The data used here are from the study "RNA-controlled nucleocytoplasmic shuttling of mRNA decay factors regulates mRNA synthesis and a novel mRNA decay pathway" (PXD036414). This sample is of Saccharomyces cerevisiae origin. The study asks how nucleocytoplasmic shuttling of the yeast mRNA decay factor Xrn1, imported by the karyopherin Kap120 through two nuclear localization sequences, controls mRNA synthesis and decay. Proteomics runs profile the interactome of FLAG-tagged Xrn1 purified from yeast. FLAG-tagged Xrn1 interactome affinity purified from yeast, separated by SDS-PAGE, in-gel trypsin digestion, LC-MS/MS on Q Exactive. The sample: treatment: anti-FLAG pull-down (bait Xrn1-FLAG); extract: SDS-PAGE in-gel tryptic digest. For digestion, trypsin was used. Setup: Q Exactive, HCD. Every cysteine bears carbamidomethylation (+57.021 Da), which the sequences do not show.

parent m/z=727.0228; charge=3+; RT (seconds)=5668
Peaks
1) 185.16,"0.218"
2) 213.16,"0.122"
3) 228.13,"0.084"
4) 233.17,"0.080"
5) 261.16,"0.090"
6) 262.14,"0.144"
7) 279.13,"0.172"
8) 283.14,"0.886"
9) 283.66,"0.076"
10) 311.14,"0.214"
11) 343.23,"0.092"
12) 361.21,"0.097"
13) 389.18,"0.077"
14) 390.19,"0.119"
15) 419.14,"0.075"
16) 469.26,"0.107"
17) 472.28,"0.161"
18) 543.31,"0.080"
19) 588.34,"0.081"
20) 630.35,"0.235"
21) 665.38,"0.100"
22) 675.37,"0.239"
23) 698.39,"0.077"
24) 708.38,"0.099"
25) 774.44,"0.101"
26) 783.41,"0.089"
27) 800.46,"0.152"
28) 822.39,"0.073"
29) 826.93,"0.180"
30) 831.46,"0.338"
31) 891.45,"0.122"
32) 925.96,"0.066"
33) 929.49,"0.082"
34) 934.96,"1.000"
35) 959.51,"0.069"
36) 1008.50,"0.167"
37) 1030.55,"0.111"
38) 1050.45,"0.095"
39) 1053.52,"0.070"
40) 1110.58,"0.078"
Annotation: 262.14 = y2 +DK, 361.21 = y3 +V, 588.34 = y6 +GAV, 675.37 = y7 +S, 774.44 = y8 +V, 831.46 = y9 +G, 959.51 = y10 +Q, 1030.55 = y11 +A, 783.41 = y16 2+, 826.93 = y17 2+ +S, 891.45 = y18 2+ +E, 934.96 = y19 2+ +S, 1008.50 = y20 2+ +F, 311.14 = b2 +YF, 1050.45 = b9, 925.96 = y19-H2O 2+, 283.14 = a2, 185.16 = VL-CO internal, 213.16 = VL internal, 228.13 = GAV internal
Likeliest peptide: YFSESDSVLVAQGVSGAVVDK + a sodium ion in place of a proton (+21.982 Da) (site open)
How sure: strong, 90%
Neutral mass: 2178.047 Da